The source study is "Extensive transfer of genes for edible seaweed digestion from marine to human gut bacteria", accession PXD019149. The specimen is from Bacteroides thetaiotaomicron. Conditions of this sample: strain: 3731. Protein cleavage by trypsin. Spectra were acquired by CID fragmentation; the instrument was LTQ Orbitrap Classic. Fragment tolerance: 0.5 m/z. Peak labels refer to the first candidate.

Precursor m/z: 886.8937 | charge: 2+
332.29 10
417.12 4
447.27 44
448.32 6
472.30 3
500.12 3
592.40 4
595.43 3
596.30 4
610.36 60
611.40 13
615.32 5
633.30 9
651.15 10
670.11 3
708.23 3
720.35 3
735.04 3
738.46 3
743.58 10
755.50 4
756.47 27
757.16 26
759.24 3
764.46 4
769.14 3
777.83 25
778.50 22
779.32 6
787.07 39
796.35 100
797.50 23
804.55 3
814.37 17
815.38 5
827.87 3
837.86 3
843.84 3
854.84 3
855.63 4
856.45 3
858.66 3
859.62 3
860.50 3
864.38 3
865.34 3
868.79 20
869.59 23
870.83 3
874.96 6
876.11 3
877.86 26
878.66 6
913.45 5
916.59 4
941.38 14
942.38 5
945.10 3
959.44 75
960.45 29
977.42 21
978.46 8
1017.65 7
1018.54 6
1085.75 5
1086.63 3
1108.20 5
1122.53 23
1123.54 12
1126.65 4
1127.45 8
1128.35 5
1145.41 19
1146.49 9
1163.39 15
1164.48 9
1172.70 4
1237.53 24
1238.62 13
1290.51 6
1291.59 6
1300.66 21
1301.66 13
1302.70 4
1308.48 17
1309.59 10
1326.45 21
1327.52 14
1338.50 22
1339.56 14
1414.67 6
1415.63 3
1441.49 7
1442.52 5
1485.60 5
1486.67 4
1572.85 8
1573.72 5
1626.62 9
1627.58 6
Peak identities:
332.29	y3
447.27	y4
610.36	y5
796.35	y6
959.44	y7
1122.53	y8
1237.53	y9
1338.50	y10
1485.60	y11
743.58	y11(2+)
1572.85	y12
787.07	y12(2+)
814.37	b7
977.42	b8
1163.39	b9
1326.45	b10
1441.49	b11
1626.62	b13
941.38	y7-H2O
777.83	y12-H2O(2+)
417.12	b4-H2O
633.30	b6-H2O
1145.41	b9-H2O
1308.48	b10-H2O
877.86	prec-H2O(2+)
448.32	y4+i
611.40	y5+i
797.50	y6+i
815.38	b7+i
960.45	y7+i
978.46	b8+i
1123.54	y8+i
1146.49	b9-H2O+i
1164.48	b9+i
1238.62	y9+i
1309.59	b10-H2O+i
1327.52	b10+i
1339.56	y10+i
1442.52	b11+i
1486.67	y11+i
1573.72	y12+i
1627.58	b13+i
Putative IDs:
#1 SLSFTDYYWYN[+0.9840]GQK [0.98]
PTMs: deamidation on N11
Formula: C84H109N17O26
Calculated mass: 1771.7730 Da
Matched intensity: 69%
Bond coverage: 11 of 13
Observed mass: 1771.773 Da